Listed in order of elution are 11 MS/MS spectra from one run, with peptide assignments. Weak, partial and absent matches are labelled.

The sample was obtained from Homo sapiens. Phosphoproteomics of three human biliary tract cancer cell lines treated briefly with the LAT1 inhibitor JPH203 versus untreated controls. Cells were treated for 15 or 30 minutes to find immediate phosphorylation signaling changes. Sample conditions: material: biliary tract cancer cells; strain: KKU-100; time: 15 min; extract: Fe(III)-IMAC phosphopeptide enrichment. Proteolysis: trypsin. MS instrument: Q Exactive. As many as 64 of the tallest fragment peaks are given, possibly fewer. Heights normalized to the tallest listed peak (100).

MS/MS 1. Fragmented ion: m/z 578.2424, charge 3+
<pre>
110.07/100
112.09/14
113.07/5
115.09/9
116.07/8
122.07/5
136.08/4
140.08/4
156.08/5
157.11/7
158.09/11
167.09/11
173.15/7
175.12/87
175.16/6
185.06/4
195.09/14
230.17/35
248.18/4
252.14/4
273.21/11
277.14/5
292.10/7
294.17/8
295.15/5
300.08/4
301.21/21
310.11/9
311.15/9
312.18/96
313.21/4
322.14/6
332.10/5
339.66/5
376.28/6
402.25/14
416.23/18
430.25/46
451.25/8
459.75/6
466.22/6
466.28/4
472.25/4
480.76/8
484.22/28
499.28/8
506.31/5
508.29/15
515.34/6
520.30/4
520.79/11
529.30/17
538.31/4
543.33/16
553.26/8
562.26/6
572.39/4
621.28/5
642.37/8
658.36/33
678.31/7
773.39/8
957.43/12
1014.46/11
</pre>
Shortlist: {"[TMT6plex]-AELDDS[Phospho]DGHGN[Deamidated]HR": "probable"}
Modifications: a TMT 6/10/11-plex tag on the N-terminus, phosphorylation on S6 and deamidation on N11
Precursor error: +0.1 ppm
Cleavages seen: 10 of 12
From protein: Solute carrier family 12 member 4 (SLC12A4, Q9UP95)
Order not fixed by the main ion series: S6-D7, G10-N11
Peak labels: 110.07: H immonium; 112.09: R-17 immonium; 157.11: y1-18; 158.09: y1-17; 167.09: int GH-28; 175.12: y1; 195.09: int GH; 230.17: cleaved tag; 273.21: a1; 294.17: y2-18; 295.15: y2-17; 301.21: b1; 310.11: int DGH; 311.15: y5(2+); 312.18: y2; 339.66: y6(2+); 402.25: a2; 430.25: b2; 466.22: y4-18; 484.22: y4; 515.34: a3; 543.33: b3; 621.28: y5; 658.36: b4; 678.31: y6; 773.39: b5; 957.43: b7-98; 1014.46: b8-98

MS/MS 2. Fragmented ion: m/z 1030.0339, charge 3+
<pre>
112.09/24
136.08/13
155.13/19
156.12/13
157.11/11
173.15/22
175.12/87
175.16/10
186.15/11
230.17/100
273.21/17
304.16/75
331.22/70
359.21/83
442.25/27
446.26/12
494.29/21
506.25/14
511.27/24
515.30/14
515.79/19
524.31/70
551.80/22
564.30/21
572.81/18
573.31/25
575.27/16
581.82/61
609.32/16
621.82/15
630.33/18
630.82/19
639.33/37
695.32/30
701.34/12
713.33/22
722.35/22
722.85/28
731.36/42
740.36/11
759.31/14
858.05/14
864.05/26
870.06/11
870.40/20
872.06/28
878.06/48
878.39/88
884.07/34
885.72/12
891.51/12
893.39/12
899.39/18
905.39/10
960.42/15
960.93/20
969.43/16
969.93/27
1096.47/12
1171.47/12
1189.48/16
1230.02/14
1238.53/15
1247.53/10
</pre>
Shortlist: {"[TMT6plex]-EM[Oxidation]S[Phospho]S[Phospho]DS[Phospho]EYDS[Phospho]DDDRTK[TMT6plex]EER": "favoured", "[TMT6plex]-EM[Oxidation]S[Phospho]S[Phospho]DS[Phospho]EY[Phospho]DSDDDRTK[TMT6plex]EER": "outside chance", "[TMT6plex]-EM[Oxidation]S[Phospho]SDS[Phospho]EY[Phospho]DS[Phospho]DDDRTK[TMT6plex]EER": "outside chance", "[TMT6plex]-EM[Oxidation]S[Phospho]S[Phospho]DSEY[Phospho]DS[Phospho]DDDRTK[TMT6plex]EER": "outside chance"}
From protein: Eukaryotic translation initiation factor 5B (EIF5B, O60841)
Peak labels for the first candidate: 112.09: R-17 immonium; 136.08: Y immonium; 157.11: y1-18; 175.12: y1; 230.17: cleaved tag; 304.16: y2; 331.22: a1; 359.21: b1; 442.25: b2-64; 446.26: y5(2+); 506.25: b2; 515.30: y6-18(2+); 515.79: y6-17(2+); 524.31: y6(2+); 572.81: y7-18(2+); 573.31: y7-17(2+); 575.27: b3-98; 581.82: y7(2+); 630.33: y8-18(2+); 630.82: y8-17(2+); 639.33: y8(2+); 731.36: y10-98(2+); 870.40: y12-98(2+); 891.51: y5

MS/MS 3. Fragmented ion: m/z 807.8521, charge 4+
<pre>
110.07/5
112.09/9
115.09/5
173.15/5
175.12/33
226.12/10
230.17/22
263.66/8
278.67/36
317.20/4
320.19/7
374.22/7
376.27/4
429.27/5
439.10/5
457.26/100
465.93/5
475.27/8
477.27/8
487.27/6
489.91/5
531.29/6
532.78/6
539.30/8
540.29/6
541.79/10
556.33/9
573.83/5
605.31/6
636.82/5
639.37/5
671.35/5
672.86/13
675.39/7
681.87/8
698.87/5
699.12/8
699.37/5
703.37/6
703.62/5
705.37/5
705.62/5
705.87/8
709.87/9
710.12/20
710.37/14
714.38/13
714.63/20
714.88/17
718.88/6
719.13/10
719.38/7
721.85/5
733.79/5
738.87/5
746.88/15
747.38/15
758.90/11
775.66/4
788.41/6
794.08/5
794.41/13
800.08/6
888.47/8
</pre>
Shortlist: {"[TMT6plex]-SGT[Phospho]PPRQGS[Phospho]ITS[Phospho]PQANEQSVT[Phospho]PQRR": "uncertain", "[TMT6plex]-SGT[Phospho]PPRQGSIT[Phospho]S[Phospho]PQANEQSVT[Phospho]PQRR": "outside chance", "[TMT6plex]-SGTPPRQGS[Phospho]IT[Phospho]S[Phospho]PQANEQSVT[Phospho]PQRR": "outside chance"}
From protein: Serine/arginine repetitive matrix protein 2 (SRRM2, Q9UQ35)
Peak labels for the first candidate: 112.09: R-17 immonium; 175.12: y1; 230.17: cleaved tag; 278.67: y4(2+); 317.20: b1; 320.19: y5-98(2+); 374.22: b2; 457.26: b3-98; 477.27: y8-98(2+); 539.30: y4-17; 541.79: y9-98(2+); 556.33: y4; 636.82: b10-98(2+); 639.37: y5-98; 746.88: y13-98(2+); 747.38: y13-98(2+) iso1

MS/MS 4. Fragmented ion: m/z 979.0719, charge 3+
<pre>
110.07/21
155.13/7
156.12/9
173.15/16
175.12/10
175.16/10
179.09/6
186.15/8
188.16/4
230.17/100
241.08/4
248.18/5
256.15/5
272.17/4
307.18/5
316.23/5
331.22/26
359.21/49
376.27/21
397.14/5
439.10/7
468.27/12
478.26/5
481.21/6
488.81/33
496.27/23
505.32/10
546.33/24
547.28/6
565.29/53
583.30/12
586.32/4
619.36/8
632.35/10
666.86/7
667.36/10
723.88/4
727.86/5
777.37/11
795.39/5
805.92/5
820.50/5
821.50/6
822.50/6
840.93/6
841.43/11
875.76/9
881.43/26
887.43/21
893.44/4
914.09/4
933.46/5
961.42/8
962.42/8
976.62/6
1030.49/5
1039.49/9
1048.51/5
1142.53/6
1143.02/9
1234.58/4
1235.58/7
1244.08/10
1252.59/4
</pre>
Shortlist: {"[TMT6plex]-EHSPDS[Phospho]DAY[Phospho]NS[Phospho]GDDK[TMT6plex]NEK[TMT6plex]": "favoured", "[TMT6plex]-EHS[Phospho]PDS[Phospho]DAYNS[Phospho]GDDK[TMT6plex]NEK[TMT6plex]": "outside chance"}
From protein: Zinc finger CCCH domain-containing protein 13 (ZC3H13, Q5T200)
Peak labels for the first candidate: 110.07: H immonium; 230.17: cleaved tag; 331.22: a1; 359.21: b1; 376.27: y1; 468.27: a2; 478.26: b2-18; 488.81: y4(2+); 496.27: b2; 505.32: y2; 546.33: y5(2+); 565.29: b3-18; 583.30: b3; 619.36: y3; 632.35: y7(2+); 666.86: y8-98(2+); 667.36: y8-98(2+) iso1; 723.88: y9-98(2+); 777.37: b5-18; 795.39: b5; 976.62: y4

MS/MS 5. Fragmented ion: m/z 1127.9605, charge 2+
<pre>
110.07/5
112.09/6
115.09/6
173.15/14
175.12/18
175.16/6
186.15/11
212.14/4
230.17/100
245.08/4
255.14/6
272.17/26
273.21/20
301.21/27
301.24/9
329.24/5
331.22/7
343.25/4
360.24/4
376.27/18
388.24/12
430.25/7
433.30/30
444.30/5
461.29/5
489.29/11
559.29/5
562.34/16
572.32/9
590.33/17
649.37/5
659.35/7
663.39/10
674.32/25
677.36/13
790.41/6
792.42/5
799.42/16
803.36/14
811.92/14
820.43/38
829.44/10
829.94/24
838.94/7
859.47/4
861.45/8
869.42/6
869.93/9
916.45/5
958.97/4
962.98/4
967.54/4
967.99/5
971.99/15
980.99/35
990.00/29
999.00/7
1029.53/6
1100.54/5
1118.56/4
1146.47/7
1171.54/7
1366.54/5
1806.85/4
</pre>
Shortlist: {"[TMT6plex]-ASTTSLS[Phospho]GS[Phospho]DS[Phospho]ETEGK[TMT6plex]": "probable"}
Modifications: a TMT 6/10/11-plex tag on the N-terminus, phosphorylation on S7, phosphorylation on S9, phosphorylation on S11 and a TMT 6/10/11-plex tag on K16
Precursor error: -1.5 ppm
Cleavages seen: 10 of 15
From protein: Cap-specific mRNA (nucleoside-2'-O-)-methyltransferase 1 (CMTR1, Q8N1G2)
Order not fixed by the main ion series: L6-S11
Peak labels: 230.17: cleaved tag; 273.21: a1; 301.21: b1; 360.24: a2; 376.27: y1; 388.24: b2; 433.30: y2; 461.29: a3; 489.29: b3; 562.34: y3; 572.32: b4-18; 590.33: b4; 649.37: a5; 659.35: b5-18; 663.39: y4; 677.36: b5; 792.42: y5; 859.47: b7-98; 861.45: y6-98

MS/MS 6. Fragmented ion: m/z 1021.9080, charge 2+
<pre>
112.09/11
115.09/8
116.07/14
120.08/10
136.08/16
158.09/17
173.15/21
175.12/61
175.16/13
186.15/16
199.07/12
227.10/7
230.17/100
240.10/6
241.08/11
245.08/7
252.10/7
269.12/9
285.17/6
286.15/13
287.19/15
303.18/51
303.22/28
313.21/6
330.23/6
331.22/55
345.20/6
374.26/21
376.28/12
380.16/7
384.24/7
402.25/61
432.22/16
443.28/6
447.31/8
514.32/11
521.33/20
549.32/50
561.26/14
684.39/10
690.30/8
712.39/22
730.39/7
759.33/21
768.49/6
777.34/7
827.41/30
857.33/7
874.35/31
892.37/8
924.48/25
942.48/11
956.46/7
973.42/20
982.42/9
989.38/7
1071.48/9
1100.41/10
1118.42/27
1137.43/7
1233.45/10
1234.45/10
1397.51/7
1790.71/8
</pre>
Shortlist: {"[TMT6plex]-TAFYNEDDS[Phospho]EEEQR isolated at M+1": "secure"}
Modifications: a TMT 6/10/11-plex tag on the N-terminus and phosphorylation on S9
Cleavages seen: 9 of 13
From protein: PH-interacting protein (PHIP, Q8WWQ0)
Order not fixed by the main ion series: N5-S9
Peak labels: 112.09: R-17 immonium; 120.08: F immonium; 136.08: Y immonium; 158.09: y1-17; 175.12: y1; 230.17: cleaved tag; 245.08: int ED; 285.17: y2-18; 286.15: y2-17; 303.18: y2; 303.22: a1; 331.22: b1; 374.26: a2; 384.24: b2-18; 402.25: b2; 432.22: y3; 521.33: a3; 549.32: b3; 561.26: y4; 684.39: a4; 690.30: y5; 712.39: b4; 759.33: y6-98; 874.35: y7-98; 989.38: y8-98; 1118.42: y9-98

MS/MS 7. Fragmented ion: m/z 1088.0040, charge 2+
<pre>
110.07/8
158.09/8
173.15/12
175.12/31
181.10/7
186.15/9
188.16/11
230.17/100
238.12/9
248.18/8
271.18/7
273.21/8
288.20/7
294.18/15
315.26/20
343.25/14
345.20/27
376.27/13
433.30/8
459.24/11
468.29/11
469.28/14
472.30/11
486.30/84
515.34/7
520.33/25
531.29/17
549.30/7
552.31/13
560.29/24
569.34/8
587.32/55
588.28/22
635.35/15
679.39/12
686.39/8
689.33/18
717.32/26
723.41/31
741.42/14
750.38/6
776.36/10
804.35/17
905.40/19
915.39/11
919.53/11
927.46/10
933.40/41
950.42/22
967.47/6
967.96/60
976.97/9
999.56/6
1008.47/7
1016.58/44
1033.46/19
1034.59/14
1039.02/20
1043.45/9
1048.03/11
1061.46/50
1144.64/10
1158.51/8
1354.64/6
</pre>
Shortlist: {"[TMT6plex]-DNEESEQPPVPGT[Phospho]PTLR": "secure"}
Modifications: a TMT 6/10/11-plex tag on the N-terminus and phosphorylation on T13
Precursor error: -7.4 ppm
Cleavages seen: 12 of 16
From protein: ATP-binding cassette sub-family C member 4 (ABCC4, O15439)
Order not fixed by the main ion series: P9-V10, P11-T13, P14-T15
Peak labels: 158.09: y1-17; 175.12: y1; 230.17: cleaved tag; 271.18: y2-17; 288.20: y2; 294.18: int PPV; 345.20: b1; 459.24: b2; 468.29: y4-18; 469.28: y4-17; 486.30: y4; 560.29: a3; 569.34: y5-98; 588.28: b3; 689.33: a4; 717.32: b4; 723.41: y7-98; 776.36: a5; 804.35: b5; 905.40: a6; 915.39: b6-18; 919.53: y9-98; 933.40: b6; 1016.58: y10-98; 1033.46: a7; 1039.02: precursor-98(2+); 1043.45: b7-18; 1061.46: b7; 1144.64: y11-98; 1158.51: b8; 1354.64: b10

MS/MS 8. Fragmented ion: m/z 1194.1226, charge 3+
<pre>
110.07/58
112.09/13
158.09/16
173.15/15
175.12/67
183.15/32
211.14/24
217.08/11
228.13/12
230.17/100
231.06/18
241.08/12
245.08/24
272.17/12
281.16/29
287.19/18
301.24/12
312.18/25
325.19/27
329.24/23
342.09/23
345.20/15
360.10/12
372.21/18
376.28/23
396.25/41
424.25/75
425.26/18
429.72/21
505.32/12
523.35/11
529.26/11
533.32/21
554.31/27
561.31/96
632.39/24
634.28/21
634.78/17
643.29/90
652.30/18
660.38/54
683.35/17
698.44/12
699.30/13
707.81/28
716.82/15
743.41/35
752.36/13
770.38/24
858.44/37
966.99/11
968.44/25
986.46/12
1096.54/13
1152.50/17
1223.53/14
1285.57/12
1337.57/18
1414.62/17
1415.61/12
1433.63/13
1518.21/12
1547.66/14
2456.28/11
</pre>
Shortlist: {"[TMT6plex]-GHHVT[Phospho]DSENDEPLNLNAS[Phospho]DS[Phospho]ES[Phospho]EELHR": "probable", "[TMT6plex]-GHHVT[Phospho]DS[Phospho]ENDEPLNLNAS[Phospho]DS[Phospho]ESEELHR": "outside chance"}
Modifications: a TMT 6/10/11-plex tag on the N-terminus, phosphorylation on T5, phosphorylation on S18, phosphorylation on S20 and phosphorylation on S22
Precursor error: -0.3 ppm
Cleavages seen: 9 of 26
From protein: Protein IWS1 homolog (IWS1, Q96ST2)
Order not fixed by the main ion series: T5-S22
Peak labels for the first candidate: 110.07: H immonium; 112.09: R-17 immonium; 158.09: y1-17; 175.12: y1; 183.15: int PL-28; 211.14: int PL; 217.08: int SE; 228.13: int LN; 230.17: cleaved tag; 245.08: int DE; 281.16: b3(2+); 287.19: b1; 312.18: y2; 325.19: int PLN; 372.21: b5-98(2+); 396.25: a2; 424.25: b2; 425.26: y3; 429.72: b6-98(2+); 533.32: a3; 554.31: y4; 561.31: b3; 632.39: a4; 652.30: b10-98(2+); 660.38: b4; 683.35: y5; 716.82: b11-98(2+); 743.41: b5-98; 752.36: y6-98; 858.44: b6-98

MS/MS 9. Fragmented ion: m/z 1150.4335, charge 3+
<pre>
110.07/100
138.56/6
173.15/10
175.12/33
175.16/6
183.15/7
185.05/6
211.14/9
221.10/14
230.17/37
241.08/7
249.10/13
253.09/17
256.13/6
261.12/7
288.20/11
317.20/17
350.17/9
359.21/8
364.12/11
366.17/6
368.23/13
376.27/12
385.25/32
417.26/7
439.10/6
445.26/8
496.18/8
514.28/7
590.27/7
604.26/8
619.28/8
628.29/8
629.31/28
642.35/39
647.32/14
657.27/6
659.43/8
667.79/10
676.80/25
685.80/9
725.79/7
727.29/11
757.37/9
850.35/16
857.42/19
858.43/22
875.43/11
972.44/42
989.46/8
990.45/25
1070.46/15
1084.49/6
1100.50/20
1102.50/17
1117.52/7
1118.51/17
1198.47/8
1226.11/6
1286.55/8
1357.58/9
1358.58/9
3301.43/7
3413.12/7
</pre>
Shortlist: {"[TMT6plex]-SQS[Phospho]DLDDQHDYDS[Phospho]VAS[Phospho]DEDTDQEPLR": "outside chance", "[TMT6plex]-SQSDLDDQHDY[Phospho]DS[Phospho]VAS[Phospho]DEDTDQEPLR": "outside chance", "[TMT6plex]-SQS[Phospho]DLDDQHDY[Phospho]DSVAS[Phospho]DEDTDQEPLR": "outside chance"}
Peak labels for the first candidate: 110.07: H immonium; 175.12: y1; 183.15: int PL-28; 211.14: int PL; 230.17: cleaved tag; 253.09: int HD; 288.20: y2; 317.20: b1; 368.23: y3-17; 385.25: y3; 417.26: a2; 445.26: b2; 496.18: int DDQH; 514.28: b3-98; 619.28: b9-98(2+); 629.31: b4-98; 642.35: y5; 676.80: b10-98(2+); 725.79: b10(2+); 727.29: b4; 857.42: b6-98; 858.43: y7; 972.44: b7-98; 1084.49: y9-18; 1100.50: b8-98; 1102.50: y9; 1198.47: b8; 1286.55: y11-98; 1357.58: y12-98; 1358.58: y12-98 iso1

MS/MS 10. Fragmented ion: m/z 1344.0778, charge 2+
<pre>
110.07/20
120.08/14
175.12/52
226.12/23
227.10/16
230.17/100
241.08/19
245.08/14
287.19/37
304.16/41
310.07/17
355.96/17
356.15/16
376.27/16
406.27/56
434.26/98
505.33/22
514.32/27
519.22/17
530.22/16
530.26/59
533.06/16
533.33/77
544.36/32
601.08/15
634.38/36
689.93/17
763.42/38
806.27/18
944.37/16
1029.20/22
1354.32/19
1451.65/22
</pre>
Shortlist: {"[TMT6plex]-GFVTEPQEES[Phospho]EEEVEEPEER": "probable"}
Modifications: a TMT 6/10/11-plex tag on the N-terminus and phosphorylation on S10
Precursor error: +1.4 ppm
Cleavages seen: 8 of 19
From protein: Ras GTPase-activating protein-binding protein 1 (G3BP1, Q13283)
Order not fixed by the main ion series: P6-E16, P17-E18
Peak labels: 120.08: F immonium; 175.12: y1; 226.12: int PQ; 227.10: int EP; 230.17: cleaved tag; 287.19: b1; 304.16: y2; 356.15: int EEP; 406.27: a2; 434.26: b2; 505.33: a3; 530.26: y4; 533.33: b3; 634.38: b4; 763.42: b5

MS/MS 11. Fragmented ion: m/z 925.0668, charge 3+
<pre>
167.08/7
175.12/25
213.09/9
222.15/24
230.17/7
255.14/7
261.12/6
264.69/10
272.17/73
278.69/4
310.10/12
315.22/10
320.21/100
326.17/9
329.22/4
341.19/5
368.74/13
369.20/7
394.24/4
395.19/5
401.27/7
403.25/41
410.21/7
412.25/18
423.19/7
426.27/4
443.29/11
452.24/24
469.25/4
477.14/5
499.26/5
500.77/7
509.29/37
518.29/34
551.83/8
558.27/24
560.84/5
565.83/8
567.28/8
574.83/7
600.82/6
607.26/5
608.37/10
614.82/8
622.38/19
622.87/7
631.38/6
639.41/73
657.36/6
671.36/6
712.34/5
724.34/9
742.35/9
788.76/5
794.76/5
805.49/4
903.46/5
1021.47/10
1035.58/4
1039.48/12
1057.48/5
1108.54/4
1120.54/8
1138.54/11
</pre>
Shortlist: {"[TMT6plex]-GRLT[Phospho]PS[Phospho]PDIIVLS[Phospho]DNEASS[Phospho]PR": "probable"}
Modifications: a TMT 6/10/11-plex tag on the N-terminus, phosphorylation on T4, phosphorylation on S6, phosphorylation on S13 and phosphorylation on S19
Precursor error: +0.3 ppm
Cleavages seen: 6 of 20
From protein: Transcriptional repressor p66-beta (GATAD2B, Q8WXI9)
Order not fixed by the main ion series: G1-R2, P5-D8, I9-S19
Peak labels: 175.12: y1; 213.09: int PD; 222.15: b2(2+); 230.17: cleaved tag; 255.14: y2-17; 272.17: y2; 278.69: b3(2+); 320.21: b4-98(2+); 326.17: int PDI; 341.19: y3-98; 368.74: b5-98(2+); 369.20: b4(2+); 426.27: b2-17; 443.29: b2; 452.24: b6-98(2+); 477.14: int PS[Phospho]PD; 499.26: y5-98; 558.27: b8-98(2+); 607.26: b8(2+); 614.82: b9-98(2+); 639.41: b4-98; 671.36: b10-98(2+); 742.35: y7-98; 903.46: b6-98